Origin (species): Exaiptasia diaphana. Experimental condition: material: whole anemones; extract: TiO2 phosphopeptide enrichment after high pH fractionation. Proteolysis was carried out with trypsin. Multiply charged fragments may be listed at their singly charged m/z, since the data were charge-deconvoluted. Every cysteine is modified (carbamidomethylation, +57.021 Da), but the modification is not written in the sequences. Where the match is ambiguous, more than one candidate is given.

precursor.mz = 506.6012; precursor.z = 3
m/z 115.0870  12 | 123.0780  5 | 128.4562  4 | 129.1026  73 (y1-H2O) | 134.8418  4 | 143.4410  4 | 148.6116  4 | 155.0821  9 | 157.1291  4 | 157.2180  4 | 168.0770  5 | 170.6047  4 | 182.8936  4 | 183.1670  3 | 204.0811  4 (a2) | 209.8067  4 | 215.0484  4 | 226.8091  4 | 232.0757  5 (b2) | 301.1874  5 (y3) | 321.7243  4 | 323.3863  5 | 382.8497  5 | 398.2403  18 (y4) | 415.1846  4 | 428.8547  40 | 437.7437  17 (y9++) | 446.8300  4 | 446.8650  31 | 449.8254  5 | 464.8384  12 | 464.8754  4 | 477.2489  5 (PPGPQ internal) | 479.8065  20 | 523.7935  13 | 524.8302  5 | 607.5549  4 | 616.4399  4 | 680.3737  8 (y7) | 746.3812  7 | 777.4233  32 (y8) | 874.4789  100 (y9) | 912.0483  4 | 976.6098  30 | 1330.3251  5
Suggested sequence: ACQGVKPPGPQPGPK (0.90)
Modified residues: only the fixed ones | Calculated monoisotopic mass: 1516.7820 Da | Precursor mass error: -0.2 ppm | Explained intensity: 49% | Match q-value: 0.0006 | Protein: VWFA domain-containing protein (A0A913XQ42) | Taxon: Exaiptasia diaphana | Measured neutral mass: 1516.782 Da | Stretches of unproven order: A1-C2, Q3-K6, G9-Q11, G13-K15